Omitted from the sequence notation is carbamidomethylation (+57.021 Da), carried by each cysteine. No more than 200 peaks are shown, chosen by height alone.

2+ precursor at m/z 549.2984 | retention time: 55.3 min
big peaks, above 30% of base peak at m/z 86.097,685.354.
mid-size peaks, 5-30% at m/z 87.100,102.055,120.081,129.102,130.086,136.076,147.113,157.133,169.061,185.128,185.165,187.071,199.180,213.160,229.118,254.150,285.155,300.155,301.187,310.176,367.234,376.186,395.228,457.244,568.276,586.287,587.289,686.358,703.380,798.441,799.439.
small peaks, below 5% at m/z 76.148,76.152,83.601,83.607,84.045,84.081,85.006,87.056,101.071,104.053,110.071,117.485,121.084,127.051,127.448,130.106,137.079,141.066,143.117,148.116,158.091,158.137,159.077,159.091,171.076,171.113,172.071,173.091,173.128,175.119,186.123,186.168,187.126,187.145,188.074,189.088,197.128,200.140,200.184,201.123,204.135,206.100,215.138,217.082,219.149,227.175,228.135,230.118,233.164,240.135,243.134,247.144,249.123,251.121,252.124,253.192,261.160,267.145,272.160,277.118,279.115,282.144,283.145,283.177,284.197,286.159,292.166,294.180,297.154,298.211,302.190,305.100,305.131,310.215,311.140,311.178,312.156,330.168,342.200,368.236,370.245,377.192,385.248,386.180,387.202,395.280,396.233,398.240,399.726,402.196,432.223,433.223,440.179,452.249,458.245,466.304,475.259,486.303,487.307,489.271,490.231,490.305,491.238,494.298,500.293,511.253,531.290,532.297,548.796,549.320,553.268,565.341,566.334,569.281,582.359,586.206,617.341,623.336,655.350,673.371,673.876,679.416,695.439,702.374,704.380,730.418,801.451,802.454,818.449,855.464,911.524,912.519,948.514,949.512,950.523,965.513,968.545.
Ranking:
#1 EGLLVEFYK, high, 99%
Formula: C53H80N10O15; Calculated monoisotopic mass: 1096.5805 Da; Precursor mass error: +1.6 ppm; Share of listed intensity explained: 72%; Bonds covered: 8 of 8; Taxon: Psylliodes chrysocephalus; Measured neutral mass: 1096.582 Da
Interpreted peaks: imm. L/I (86.097) | y5 (685.354) | y4 (586.287) | y6 (798.441) | y2 (310.176) | b2 (187.071) | y1 (147.113) | imm. F (120.081) | y1-H2O (129.102) | y3 (457.244) | internal-LL-CO (199.180) | b4-H2O (395.228) | y5 M+1 (686.358) | b3 (300.155) | internal-VEF (376.186) | y4-H2O (568.276) | internal-LV-CO (185.165) | b2-H2O (169.061) | imm. Y (136.076) | a1 (102.055) | imm. L/I M+1 (87.100) | y4 M+1 (587.289) | y1-NH3 (130.086) | internal-LV (213.160) | y6 M+1 (799.439) | internal-VE (229.118) | b3-H2O (282.144) | internal-LL (227.175) | imm. E-H2O (84.045) | internal-EF (277.118) | imm. K-NH3 (84.081) | internal-LVE (342.200) | internal-GL-CO (143.117) | y3 M+1 (458.245) | internal-FY-CO (283.145) | a2 (159.077) | y2 M+1 (311.178) | y2-H2O (292.166) | a3 (272.160) | y8 (968.545) | internal-VE-CO (201.123) | b5-H2O (494.298) | internal-GL (171.113) | imm. F M+1 (121.084) | y4-H2O M+1 (569.281) | y7 (911.524) | internal-EF-CO (249.123) | internal-GLL (284.197) | y6++ (399.726) | b4-H2O M+1 (396.233) | internal-LL-CO M+1 (200.184) | internal-LVEF (489.271) | internal-EFY (440.179) | internal-LV-CO M+1 (186.168) | internal-FY (311.140) | internal-VEF M+1 (377.192) | imm. Y M+1 (137.079) | b2 M+1 (188.074) | y7 M+1 (912.519) | b6-H2O (623.336) | y1 M+1 (148.116) | y1-H2O M+1 (130.106)
Probable co-eluting peptide: LALLGNLFVSEGKPGK (3+, m/z 548.32): b2 (185.128) | y2 (204.135) | b3 (298.211) | y3 (301.187) | y5 (486.303) | b6 (582.359) | b7 (695.439) | y7 (702.374) | y8 (801.451) | y9 (948.514)

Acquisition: Taxonomy: Psylliodes chrysocephalus. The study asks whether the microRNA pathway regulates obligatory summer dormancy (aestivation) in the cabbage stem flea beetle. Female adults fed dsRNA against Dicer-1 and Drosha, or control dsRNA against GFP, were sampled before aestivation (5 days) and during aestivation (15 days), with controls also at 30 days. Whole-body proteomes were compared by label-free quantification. Sample details: material: whole body, adult females (pool of 4). Digest: trypsin. These are HCD spectra acquired on Q Exactive.